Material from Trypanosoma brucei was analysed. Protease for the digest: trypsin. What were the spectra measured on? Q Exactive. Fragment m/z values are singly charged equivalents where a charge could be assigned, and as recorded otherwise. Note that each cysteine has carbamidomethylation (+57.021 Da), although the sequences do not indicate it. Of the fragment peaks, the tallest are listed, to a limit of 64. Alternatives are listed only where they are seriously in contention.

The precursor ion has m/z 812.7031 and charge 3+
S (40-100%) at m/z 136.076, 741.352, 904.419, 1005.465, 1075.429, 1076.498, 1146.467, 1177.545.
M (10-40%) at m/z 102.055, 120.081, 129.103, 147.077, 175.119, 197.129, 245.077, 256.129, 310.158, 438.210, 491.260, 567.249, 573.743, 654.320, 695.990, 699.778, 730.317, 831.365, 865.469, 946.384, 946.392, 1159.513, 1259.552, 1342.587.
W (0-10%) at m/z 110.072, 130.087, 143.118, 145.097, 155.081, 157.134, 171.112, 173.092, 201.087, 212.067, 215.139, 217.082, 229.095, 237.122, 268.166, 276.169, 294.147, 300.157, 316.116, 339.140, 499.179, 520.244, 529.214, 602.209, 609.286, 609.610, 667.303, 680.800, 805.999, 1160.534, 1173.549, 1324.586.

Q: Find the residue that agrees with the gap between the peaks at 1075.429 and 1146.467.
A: For a gap of 71.038, the match is alanine (A), with residue mass 71.037.

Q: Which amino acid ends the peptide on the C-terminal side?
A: That is arginine (R).

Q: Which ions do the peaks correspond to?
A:
175.119 y1 +R
276.169 y2 +T
491.260 y4 +NT
654.320 y5 +Y
741.352 y6 +S
904.419 y7 +Y
1005.465 y8 +T
1076.498 y9 +A
1177.545 y10 +T
339.140 b4
438.210 b5 +V
567.249 b6 +E
730.317 b7 +Y
831.365 b8 +T
946.392 b9 +D
1075.429 b10 +E
1146.467 b11 +A
573.743 b11(2+)
1259.552 b12 +I
680.800 b13(2+) +T
237.122 y4-H2O(2+)
1160.534 y10-NH3
529.214 b10-H2O(2+)
1342.587 b13-H2O
145.097 internal TA-CO
155.081 internal TA-H2O
173.092 internal TA
197.129 internal IT-H2O
201.087 internal EA
215.139 internal IT
217.082 internal TD
245.077 internal DE
316.116 internal DEA
102.055 imm E
110.072 imm H
136.076 imm Y

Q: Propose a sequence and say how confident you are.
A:
1. SGHGVEYTDEAITATYSYNTTR | 99%

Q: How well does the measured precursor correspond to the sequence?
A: Calc. m/z 812.7032, error -0.1 ppm.

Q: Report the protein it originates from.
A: Inositol-3-phosphate synthase (INO1, Q5QQ46), residues 8 to 29.